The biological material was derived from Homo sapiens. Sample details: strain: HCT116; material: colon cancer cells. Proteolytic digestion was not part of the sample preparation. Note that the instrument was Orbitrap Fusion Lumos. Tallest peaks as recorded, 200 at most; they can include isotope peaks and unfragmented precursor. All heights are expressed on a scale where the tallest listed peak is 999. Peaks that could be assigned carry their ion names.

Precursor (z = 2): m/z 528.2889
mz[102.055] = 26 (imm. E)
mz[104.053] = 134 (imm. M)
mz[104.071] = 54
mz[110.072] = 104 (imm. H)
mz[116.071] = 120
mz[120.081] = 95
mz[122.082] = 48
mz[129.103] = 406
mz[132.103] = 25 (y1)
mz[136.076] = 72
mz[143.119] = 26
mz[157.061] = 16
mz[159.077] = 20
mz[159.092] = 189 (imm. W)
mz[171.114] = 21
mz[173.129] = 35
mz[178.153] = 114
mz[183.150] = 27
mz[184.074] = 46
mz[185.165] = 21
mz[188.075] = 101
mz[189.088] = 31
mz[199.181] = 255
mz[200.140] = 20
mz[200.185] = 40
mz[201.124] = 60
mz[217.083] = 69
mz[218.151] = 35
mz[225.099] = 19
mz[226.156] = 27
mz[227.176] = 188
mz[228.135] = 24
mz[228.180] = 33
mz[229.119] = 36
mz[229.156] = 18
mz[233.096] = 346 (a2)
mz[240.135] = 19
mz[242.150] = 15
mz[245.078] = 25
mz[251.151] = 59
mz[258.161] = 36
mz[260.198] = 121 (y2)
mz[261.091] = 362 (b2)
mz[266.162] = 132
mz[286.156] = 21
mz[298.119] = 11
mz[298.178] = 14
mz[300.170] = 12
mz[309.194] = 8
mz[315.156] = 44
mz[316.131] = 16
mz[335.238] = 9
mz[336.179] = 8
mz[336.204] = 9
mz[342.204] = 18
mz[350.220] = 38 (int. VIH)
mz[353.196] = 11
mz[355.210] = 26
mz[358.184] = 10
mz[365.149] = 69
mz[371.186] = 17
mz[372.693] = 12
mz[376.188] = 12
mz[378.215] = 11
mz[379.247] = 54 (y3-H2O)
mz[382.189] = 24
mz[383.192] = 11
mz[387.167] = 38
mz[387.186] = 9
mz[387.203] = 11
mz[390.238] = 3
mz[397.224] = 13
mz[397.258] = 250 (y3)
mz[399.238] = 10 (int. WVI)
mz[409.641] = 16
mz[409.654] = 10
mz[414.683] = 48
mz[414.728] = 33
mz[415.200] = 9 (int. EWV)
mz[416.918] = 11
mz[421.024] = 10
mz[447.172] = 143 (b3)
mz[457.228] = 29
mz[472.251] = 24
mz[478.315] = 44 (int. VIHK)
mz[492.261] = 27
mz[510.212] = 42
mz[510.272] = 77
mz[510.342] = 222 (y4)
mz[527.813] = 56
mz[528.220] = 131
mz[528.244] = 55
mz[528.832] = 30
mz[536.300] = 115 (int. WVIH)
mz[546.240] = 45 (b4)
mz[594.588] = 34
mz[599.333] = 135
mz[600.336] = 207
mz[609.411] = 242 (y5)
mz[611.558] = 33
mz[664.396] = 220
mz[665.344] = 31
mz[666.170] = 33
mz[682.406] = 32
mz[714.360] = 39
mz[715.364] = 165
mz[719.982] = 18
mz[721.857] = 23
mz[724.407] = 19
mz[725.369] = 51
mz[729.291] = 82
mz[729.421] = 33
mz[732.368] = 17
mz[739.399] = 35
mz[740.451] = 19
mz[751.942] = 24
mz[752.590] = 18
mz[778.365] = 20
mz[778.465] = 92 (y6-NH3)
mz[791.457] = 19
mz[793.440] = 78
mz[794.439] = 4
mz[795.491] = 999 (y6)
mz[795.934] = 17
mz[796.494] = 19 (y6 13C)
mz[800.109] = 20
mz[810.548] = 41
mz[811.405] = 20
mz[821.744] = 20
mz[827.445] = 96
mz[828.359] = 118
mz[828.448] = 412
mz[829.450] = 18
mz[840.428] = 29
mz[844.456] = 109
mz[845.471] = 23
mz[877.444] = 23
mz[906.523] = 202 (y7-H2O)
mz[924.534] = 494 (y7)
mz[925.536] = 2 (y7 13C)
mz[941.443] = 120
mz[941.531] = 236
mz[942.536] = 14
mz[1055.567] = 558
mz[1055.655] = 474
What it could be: {"MEWVIHKL": 0.99}
Molecular formula: C50H78N12O11S; Monoisotopic mass: 1054.5634 Da; Matched intensity: 37%; Cleavages seen: 7 of 7; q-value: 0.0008; Protein's organism: Homo sapiens; Residues the ladder does not order: none